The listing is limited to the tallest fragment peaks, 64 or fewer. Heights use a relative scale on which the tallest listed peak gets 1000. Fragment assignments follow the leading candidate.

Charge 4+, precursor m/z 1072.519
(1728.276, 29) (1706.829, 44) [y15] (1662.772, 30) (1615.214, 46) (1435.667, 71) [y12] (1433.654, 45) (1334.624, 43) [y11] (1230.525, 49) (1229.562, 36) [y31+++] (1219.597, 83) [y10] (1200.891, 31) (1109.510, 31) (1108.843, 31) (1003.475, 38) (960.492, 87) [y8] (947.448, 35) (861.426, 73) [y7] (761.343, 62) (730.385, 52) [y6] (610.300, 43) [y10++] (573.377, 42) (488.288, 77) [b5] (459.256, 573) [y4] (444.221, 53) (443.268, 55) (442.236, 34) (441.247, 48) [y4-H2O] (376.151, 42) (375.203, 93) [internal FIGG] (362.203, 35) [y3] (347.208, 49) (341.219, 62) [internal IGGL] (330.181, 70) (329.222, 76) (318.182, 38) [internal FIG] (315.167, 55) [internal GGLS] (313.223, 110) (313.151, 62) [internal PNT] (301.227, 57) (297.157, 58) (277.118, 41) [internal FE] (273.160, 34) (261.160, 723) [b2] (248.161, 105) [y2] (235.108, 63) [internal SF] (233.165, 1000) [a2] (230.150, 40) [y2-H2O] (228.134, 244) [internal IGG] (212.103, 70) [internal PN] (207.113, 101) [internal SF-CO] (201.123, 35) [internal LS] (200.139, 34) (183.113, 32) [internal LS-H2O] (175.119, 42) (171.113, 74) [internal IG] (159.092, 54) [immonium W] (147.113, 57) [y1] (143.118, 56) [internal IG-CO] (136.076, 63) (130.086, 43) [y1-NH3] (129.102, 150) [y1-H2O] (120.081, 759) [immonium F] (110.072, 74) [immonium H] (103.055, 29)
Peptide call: LFIGGLSFETTDESLRSHFEQWGTLTDC[Carbamidomethyl]VVMRDPNTK - good
Mods: carbamidomethylation on C28 | Molecular formula: C188H288N50O61S2 | Calculated monoisotopic mass: 4286.0412 Da | Cleavages seen: 14 of 36 | Precursor neutral mass: 4286.047 Da

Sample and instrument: This one is from Homo sapiens. The sample: material: peripheral blood mononuclear cells; treatment: untreated control; extract: nuclear proteins; method: Q Exactive LC-MS/MS. Cleaved with trypsin. Note that fragmentation was by HCD.